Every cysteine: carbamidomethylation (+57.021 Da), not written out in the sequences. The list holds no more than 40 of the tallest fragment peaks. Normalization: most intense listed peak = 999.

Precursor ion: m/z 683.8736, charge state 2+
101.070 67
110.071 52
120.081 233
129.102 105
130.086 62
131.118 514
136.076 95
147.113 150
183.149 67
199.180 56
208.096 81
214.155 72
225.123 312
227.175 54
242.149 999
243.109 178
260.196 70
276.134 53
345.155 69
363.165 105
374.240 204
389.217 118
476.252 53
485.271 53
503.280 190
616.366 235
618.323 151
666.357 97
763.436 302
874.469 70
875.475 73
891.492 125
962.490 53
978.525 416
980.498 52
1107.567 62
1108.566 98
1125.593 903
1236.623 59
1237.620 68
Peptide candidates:
  LQFSQFLENLK: confident, 99%
Molecular formula: C64H99N15O18
Intensity explained: 80%
Bond coverage: 9 of 10
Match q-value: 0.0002
Precursor neutral mass: 1365.733 Da
Annotated peaks:
101.070 67 imm(Q)
110.071 52 ?
120.081 233 imm(F)
129.102 105 y1-H2O
130.086 62 y1-NH3
131.118 514 ?
136.076 95 ?
147.113 150 y1
183.149 67 ?
199.180 56 ?
208.096 81 ?
214.155 72 a2
225.123 312 b2-NH3
227.175 54 ?
242.149 999 b2
243.109 178 ?
260.196 70 y2
276.134 53 internal QF
345.155 69 internal QFS-H2O
363.165 105 internal QFS
374.240 204 y3
389.217 118 b3
476.252 53 b4
485.271 53 y4-H2O
503.280 190 y4
616.366 235 y5
618.323 151 y10-H2O(2+)
666.357 97 ?
763.436 302 y6
874.469 70 y7-NH3
875.475 73 y7-NH3 M+1
891.492 125 y7
962.490 53 ?
978.525 416 y8
980.498 52 ?
1107.567 62 ?
1108.566 98 y9-NH3
1125.593 903 y9
1236.623 59 y10-NH3
1237.620 68 y10-NH3 M+1

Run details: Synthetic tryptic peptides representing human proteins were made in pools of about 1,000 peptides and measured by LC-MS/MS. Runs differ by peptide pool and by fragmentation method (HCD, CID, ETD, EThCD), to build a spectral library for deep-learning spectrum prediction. The sample: run type: standard; material: synthetic tryptic peptide pool. These are HCD spectra acquired on Orbitrap Fusion ETD. These are synthetic peptides, not a digest.